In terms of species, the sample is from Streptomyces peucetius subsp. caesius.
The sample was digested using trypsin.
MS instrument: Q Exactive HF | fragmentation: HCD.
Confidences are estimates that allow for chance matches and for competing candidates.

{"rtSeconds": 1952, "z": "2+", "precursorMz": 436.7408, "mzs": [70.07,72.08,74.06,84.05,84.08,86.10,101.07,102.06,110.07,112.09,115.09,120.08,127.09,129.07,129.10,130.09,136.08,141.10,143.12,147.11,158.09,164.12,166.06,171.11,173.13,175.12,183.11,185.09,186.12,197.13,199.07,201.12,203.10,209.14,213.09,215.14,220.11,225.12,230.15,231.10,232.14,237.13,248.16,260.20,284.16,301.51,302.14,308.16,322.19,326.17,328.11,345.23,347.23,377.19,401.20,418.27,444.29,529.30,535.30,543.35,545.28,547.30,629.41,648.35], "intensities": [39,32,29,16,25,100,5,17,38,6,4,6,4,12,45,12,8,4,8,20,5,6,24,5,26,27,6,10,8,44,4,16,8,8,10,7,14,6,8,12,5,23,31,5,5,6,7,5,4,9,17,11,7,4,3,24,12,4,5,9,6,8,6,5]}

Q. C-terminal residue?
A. Lysine, K.

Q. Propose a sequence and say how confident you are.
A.
- [Gln->pyro-Glu]-QITEAVTK 99%

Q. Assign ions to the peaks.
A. {"y1+": 147.11, "y2+": 248.16, "y3+": 347.23, "y4+": 418.27, "y6+": 648.35, "b2+": 225.12, "b3+": 326.17, "y1-H2O+": 129.10, "y1-NH3+": 130.09, "y2-H2O+": 230.15, "y4-NH3++": 201.12, "y5-H2O+": 529.30, "b3-H2O+": 308.16, "a1+": 84.05, "a2+": 197.13, "int(TEA)": 302.14, "imm(V)": 72.08, "imm(T)": 74.06, "imm(K-NH3)": 84.08, "imm(L/I)": 86.10, "imm(Q)": 101.07, "imm(E)": 102.06}

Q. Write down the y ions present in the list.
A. y1, y2, y3, y4 and y6.